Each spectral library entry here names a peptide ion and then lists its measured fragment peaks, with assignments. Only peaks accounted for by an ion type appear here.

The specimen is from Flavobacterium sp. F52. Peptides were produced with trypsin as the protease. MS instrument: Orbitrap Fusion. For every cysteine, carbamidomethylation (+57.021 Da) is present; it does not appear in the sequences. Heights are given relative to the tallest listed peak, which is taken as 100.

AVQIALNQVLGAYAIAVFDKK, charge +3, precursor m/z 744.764
299.170 <81> (b3)
390.234 <15> (y3)
412.255 <20> (b4)
426.268 <9> (QIAL internal)
427.229 <16> (ALNQ internal)
455.262 <16> (LNQV internal)
483.288 <12> (b5)
537.304 <53> (y4)
591.825 <17> (y11++)
636.372 <16> (y5)
639.377 <12> (y12-H2O++)
648.370 <13> (y12++)
690.383 <9> (y6-NH3)
697.899 <11> (y13++)
698.401 <18> (y13++ 13C)
707.408 <71> (y6)
753.415 <17> (y14-NH3++)
761.930 <20> (y14++)
818.954 <43> (y15++)
820.493 <23> (y7)
838.467 <10> (b8)
875.490 <44> (y16++)
891.524 <49> (y8)
911.012 <100> (y17++)
967.559 <63> (y18++)
1023.080 <13> (y19-NH3++)
1031.589 <19> (y19++)
1054.587 <16> (y9)
1182.652 <13> (y11)
1183.654 <18> (y11 13C)
1295.734 <16> (y12)
Probability: 0.99

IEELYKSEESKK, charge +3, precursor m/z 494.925
243.135 <6> (b2)
259.094 <1> (EE internal)
354.183 <4> (y6++)
362.236 <4> (y3)
372.177 <6> (b3)
488.918 <4> (precursor-H2O+++)
491.254 <2> (y8-NH3++)
491.286 <5> (y4)
499.763 <8> (y8++)
547.793 <2> (y9-NH3++)
556.300 <17> (y9++)
611.815 <20> (y10-H2O++)
620.324 <4> (y5)
620.823 <66> (y10++)
648.324 <2> (b5)
676.334 <14> (y11-H2O++)
676.845 <22> (y11-NH3++)
685.342 <100> (y11++)
689.341 <5> (y6-H2O)
707.350 <10> (y6)
835.450 <12> (y7)
998.511 <10> (y8)
Probability: 0.99

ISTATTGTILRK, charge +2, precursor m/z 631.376
284.162 <28> (b3-H2O)
416.295 <7> (y3)
436.269 <6> (y8-H2O++)
445.278 <9> (y8++)
445.778 <9> (y8++ 13C)
456.246 <7> (b5-H2O)
474.251 <4> (b5)
480.792 <20> (y9++)
522.312 <34> (y10-H2O++)
529.378 <6> (y4)
531.318 <38> (y10++)
549.309 <7> (b11-H2O++)
565.827 <13> (y11-H2O++)
574.834 <54> (y11++)
622.373 <20> (precursor-H2O++)
687.448 <60> (y6)
788.498 <83> (y7)
871.536 <8> (y8-H2O)
889.543 <100> (y8)
960.577 <33> (y9)
1061.633 <30> (y10)
1148.655 <17> (y11)
Probability: 0.99

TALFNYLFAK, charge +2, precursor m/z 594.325
233.165 <6> (LF-CO internal)
261.159 <3> (LF internal)
286.175 <9> (b3)
365.221 <20> (y3)
375.200 <13> (LFN internal)
391.197 <14> (NYL internal)
425.181 <15> (FNY internal)
478.302 <16> (y4)
538.266 <24> (LFNY internal)
585.811 <9> (precursor-NH3++)
641.362 <41> (y5)
738.382 <3> (y6-NH3)
755.406 <94> (y6)
885.448 <7> (y7-NH3)
902.473 <100> (y7)
1015.558 <47> (y8)
Probability: 0.99